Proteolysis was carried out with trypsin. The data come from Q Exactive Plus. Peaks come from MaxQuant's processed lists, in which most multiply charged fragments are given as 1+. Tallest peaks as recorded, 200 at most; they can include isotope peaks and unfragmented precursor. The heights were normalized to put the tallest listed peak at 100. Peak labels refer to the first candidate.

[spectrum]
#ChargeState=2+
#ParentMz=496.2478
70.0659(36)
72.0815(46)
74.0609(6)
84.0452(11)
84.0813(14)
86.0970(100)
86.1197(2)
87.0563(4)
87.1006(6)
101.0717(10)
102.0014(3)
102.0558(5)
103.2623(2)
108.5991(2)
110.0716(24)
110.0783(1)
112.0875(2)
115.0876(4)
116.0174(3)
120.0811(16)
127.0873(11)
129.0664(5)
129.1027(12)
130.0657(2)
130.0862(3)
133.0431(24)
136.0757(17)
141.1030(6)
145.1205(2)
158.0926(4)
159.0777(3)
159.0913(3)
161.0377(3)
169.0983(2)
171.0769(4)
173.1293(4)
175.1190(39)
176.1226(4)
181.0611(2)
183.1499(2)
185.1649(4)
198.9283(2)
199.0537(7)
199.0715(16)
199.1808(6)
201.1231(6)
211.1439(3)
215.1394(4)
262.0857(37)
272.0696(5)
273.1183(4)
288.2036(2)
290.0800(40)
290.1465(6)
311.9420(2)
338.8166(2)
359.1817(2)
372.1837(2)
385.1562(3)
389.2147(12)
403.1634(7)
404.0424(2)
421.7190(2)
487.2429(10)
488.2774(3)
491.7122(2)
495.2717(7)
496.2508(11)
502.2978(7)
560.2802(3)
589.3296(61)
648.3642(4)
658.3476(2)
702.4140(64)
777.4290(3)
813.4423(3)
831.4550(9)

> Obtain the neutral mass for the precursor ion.
In daltons, 990.481, from (m/z − 1.00728) × 2.

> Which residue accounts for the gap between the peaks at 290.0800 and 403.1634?
The gap equals 113.0834 and corresponds to leucine or isoleucine (L/I), which has a residue mass of 113.0841.

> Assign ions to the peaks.
V immonium (72.0815); E-H2O immonium (84.0452); L/I immonium (86.0970); L/I immonium+i (87.1006); E immonium (102.0558); R-NH3 immonium (112.0875); a1 (133.0431); y1-NH3 (158.0926); internal LS-CO (173.1293); y1 (175.1190); y1+i (176.1226); internal LS (201.1231); a2 (262.0857); b2-H2O (272.0696); y2-NH3 (273.1183); b2 (290.0800); y2 (290.1465); y3-NH3 (372.1837); b3-H2O (385.1562); y3 (389.2147); b3 (403.1634); prec-H2O(2+) (487.2429); prec(2+) (496.2508); y4 (502.2978); y5 (589.3296); y6 (702.4140); y7-H2O (813.4423); y7 (831.4550)

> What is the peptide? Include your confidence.
C[Carbamidomethyl]ELSLVDR, 0.99